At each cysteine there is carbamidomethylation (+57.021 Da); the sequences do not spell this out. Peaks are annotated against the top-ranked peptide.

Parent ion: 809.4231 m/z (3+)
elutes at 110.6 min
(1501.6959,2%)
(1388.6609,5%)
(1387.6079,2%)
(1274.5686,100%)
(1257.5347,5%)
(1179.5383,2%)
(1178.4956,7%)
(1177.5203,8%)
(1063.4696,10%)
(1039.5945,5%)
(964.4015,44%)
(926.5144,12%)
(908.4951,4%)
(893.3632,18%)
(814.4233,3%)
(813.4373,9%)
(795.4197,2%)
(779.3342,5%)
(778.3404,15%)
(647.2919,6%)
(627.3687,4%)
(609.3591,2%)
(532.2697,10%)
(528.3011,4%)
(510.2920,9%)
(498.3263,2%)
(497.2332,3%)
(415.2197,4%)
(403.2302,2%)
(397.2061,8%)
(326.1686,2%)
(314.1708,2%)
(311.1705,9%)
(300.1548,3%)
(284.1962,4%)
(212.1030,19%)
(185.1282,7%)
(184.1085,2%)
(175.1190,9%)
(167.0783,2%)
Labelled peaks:
* 175.1190 = y1 +R
* 403.2302 = y3 +LD
* 532.2697 = y4 +E
* 647.2919 = y5 +D
* 778.3404 = y6 +M
* 893.3632 = y7 +D
* 964.4015 = y8 +A
* 1063.4696 = y9 +V
* 1177.5203 = y10 +N
* 1274.5686 = y11 +P
* 185.1282 = b2 +AI
* 314.1708 = b3 +E
* 415.2197 = b4 +T
* 528.3011 = b5 +L
* 627.3687 = b6 +V
* 813.4373 = b8 +EG
* 926.5144 = b9 +I
* 1039.5945 = b10 +L
* 1257.5347 = y11-NH3
* 397.2061 = b4-H2O
* 510.2920 = b5-H2O
* 609.3591 = b6-H2O
* 795.4197 = b8-H2O
* 908.4951 = b9-H2O
* 184.1085 = internal PN-CO
* 212.1030 = internal PN
* 284.1962 = internal GIL
* 300.1548 = internal EGI
* 311.1705 = internal PNV
* 497.2332 = internal PNVAD
Plausible peptides: {"AIETLVEGILLPNVADMDELDR": "99%"}
Modifications: none
Molecular formula: C105H176N26O37S
Monoisotopic mass: 2425.2410 Da
Mass error: +2.6 ppm
Explained intensity: 91%
Cleavages seen: 18 of 21
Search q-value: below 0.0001
Protein's organism: Sordaria macrospora
Measured neutral mass: 2425.247 Da

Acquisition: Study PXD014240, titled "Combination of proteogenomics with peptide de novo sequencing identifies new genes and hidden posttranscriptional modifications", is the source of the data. The sample material stems from Sordaria macrospora. Sample conditions: strain: R19027 (wild type); genotype: wild type; genome: PRJNA391581; material: mycelium; time: 7 days; medium: BMM liquid medium; method: trypsin digestion, pH 8. The protease here was trypsin.